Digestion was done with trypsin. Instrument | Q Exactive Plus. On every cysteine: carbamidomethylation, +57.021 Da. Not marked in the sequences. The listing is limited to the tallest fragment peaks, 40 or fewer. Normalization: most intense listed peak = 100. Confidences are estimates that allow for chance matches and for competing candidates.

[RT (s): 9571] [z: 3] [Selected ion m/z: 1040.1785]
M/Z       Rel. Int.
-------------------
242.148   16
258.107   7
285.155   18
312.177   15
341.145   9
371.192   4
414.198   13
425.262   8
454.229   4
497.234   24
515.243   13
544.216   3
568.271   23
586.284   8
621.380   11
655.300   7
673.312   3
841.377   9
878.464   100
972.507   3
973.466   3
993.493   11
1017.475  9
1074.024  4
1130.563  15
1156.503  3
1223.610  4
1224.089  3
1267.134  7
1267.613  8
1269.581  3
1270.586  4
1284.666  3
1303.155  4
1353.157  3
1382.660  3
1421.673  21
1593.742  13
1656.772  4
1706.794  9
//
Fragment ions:
312.177  y2
425.262  y3
621.380  y5
878.464  y7
993.493  y8
1130.563  y9
1421.673  y12
1593.742  y14
1706.794  y15
1017.475  y18++
1074.024  y19++
1223.610  y21++
1267.134  y22++
1353.157  y24++
285.155  b2
414.198  b3
515.243  b4
586.284  b5
673.312  b6
1284.666  b11
973.466  y17-NH3++
497.234  b4-H2O
568.271  b5-H2O
655.300  b6-H2O
841.377  b7-H2O
1267.613  b11-NH3
242.148  QL internal
258.107  QE internal
Ranking: {"[+43.0058]-LQETASWLLAQQLGDGSFHDPCPVIHR": "fairly high, 90%"}
Calculated mass: 3117.5091 Da
Precursor error: +1.5 ppm
Backbone bonds with an ion: 17 of 26
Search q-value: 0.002